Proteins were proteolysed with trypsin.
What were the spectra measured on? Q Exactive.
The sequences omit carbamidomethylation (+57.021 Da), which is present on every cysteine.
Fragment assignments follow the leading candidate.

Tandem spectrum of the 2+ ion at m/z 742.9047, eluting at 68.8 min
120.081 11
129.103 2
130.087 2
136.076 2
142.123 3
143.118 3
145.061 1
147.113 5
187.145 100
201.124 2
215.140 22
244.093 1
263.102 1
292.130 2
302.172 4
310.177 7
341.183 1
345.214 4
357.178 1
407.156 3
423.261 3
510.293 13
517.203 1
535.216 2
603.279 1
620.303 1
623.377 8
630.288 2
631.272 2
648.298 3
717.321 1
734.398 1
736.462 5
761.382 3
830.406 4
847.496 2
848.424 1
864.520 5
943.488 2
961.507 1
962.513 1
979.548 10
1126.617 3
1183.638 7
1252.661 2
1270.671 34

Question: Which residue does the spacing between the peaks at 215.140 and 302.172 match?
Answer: The gap equals 87.032 and corresponds to serine (S), which has a residue mass of 87.032.

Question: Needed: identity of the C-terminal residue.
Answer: The residue is lysine (K).

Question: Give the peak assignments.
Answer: {"120.081": "F immonium", "129.103": "y1-18", "130.087": "y1-17", "136.076": "Y immonium", "145.061": "internal SG", "147.113": "y1", "187.145": "a2", "201.124": "internal IS", "215.140": "b2", "244.093": "internal DQ", "263.102": "internal FD", "292.130": "internal SGF", "302.172": "b3", "310.177": "y2", "341.183": "b4-18", "357.178": "internal DQL", "407.156": "internal SGFD", "423.261": "y3", "510.293": "y4", "603.279": "b6-18", "623.377": "y5", "734.398": "precursor-17(2+)", "736.462": "y6", "847.496": "y7-17", "864.520": "y7", "962.513": "y8-17", "979.548": "y8", "1126.617": "y9", "1183.638": "y10", "1252.661": "y11-18", "1270.671": "y11"}

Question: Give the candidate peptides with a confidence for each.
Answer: TISGFDQLLSLYK
Confidence: 99%

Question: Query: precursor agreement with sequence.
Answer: Against the calculated m/z of 742.9034, the error is +1.8 ppm.

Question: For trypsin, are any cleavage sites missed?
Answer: None present.

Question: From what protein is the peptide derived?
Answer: Uncharacterized protein (GPY51_15640, A0A6L9JR78), residues 3 to 15.

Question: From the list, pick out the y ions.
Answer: y1, y2, y3, y4, y5, y6, y7, y8, y9, y10 and y11.